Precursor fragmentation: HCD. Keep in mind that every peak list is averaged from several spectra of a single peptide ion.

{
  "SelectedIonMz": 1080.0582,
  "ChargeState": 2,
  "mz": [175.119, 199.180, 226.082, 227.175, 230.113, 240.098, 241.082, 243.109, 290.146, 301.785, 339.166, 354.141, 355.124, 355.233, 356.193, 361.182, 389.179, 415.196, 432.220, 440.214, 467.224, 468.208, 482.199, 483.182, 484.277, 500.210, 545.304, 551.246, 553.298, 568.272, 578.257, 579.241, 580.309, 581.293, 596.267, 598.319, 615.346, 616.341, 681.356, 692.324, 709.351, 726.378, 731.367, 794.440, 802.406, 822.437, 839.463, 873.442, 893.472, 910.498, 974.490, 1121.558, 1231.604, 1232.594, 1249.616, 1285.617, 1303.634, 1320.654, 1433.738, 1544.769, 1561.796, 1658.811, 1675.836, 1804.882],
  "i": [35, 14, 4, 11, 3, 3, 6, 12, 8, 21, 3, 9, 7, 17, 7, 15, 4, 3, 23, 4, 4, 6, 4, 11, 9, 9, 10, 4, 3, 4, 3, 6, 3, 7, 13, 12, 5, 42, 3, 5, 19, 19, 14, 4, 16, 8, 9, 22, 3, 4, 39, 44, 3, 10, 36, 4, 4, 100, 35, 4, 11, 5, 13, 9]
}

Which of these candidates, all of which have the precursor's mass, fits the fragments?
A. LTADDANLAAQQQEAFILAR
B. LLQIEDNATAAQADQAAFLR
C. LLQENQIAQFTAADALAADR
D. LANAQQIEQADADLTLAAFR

Candidate C. b and y ions that find a matching peak: 2 for A, 5 for B, 24 for C and 1 for D.

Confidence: 99%
Peak annotations: 1320.65 [y13] | 1121.56 [y11] | 616.34 [y6] | 974.49 [y10] | 1249.62 [y12] | 175.12 [y1] | 1433.74 [y14] | 432.22 [y4] | 873.44 [y9] | 726.38 [b6] | 709.35 [b6-NH3] | 355.23 [b3] | 802.41 [y8] | 361.18 [y3] | 199.18 [a2] | 731.37 [y7] | 1675.84 [y16] | 598.32 [b5] | 243.11 [internal-NQ] | 1561.80 [y15] | 227.18 [b2] | 1232.59 [y12-NH3] | 545.30 [y5] | 500.21 [internal-QENQ] | 1804.88 [y17] | 839.46 [b7] | 484.28 [b4] | 822.44 [b7-NH3] | 290.15 [y2] | 581.29 [b5-NH3] | 356.19 [internal-NQI] | 1658.81 [y16-NH3] | 1303.63 [y13-NH3] | 910.50 [b8] | 1544.77 [y15-NH3] | 1231.60 [y12-H2O] | 415.20 [y4-NH3] | 893.47 [b8-NH3] | 580.31 [b5-H2O]